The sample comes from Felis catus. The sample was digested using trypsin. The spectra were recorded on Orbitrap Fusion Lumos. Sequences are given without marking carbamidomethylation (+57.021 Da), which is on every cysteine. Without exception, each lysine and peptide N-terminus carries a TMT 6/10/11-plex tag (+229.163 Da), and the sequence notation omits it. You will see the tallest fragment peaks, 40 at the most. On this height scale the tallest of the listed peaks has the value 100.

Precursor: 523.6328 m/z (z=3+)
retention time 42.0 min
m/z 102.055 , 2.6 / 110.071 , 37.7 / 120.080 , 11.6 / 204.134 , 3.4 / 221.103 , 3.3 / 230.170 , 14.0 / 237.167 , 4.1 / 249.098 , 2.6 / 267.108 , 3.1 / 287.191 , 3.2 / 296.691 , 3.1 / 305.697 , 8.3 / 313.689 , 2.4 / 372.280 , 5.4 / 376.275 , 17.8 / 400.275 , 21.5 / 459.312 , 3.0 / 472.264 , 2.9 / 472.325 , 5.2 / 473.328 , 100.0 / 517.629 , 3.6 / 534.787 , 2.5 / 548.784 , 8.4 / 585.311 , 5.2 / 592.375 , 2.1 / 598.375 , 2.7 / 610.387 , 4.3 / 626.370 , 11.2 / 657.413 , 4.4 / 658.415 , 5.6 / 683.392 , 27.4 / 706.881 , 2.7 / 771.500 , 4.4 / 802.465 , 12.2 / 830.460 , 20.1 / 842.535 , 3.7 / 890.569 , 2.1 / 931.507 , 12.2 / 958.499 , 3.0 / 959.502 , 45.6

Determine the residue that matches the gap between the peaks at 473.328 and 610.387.
Difference 137.059, in line with histidine (H) (residue mass 137.059).

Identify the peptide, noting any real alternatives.
  GLPEGFEHPK (firm, 99%)

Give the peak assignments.
Imm-E = 102.055; Imm-H = 110.071; Imm-F = 120.080; intact tag = 230.170; y2++ = 237.167; int. EH-H2O = 249.098; int. EH = 267.108; b1 = 287.191; y3++ = 305.697; a2 = 372.280; y1 = 376.275; b2 = 400.275; y6++ = 472.264; y2 = 473.328; prec-H2O+++ = 517.629; b8++ = 548.784; y8++ = 585.311; y3-H2O = 592.375; a4 = 598.375; y3 = 610.387; b4 = 626.370; b5 = 683.392; a6 = 802.465; b6 = 830.460; a7 = 931.507; b7 = 959.502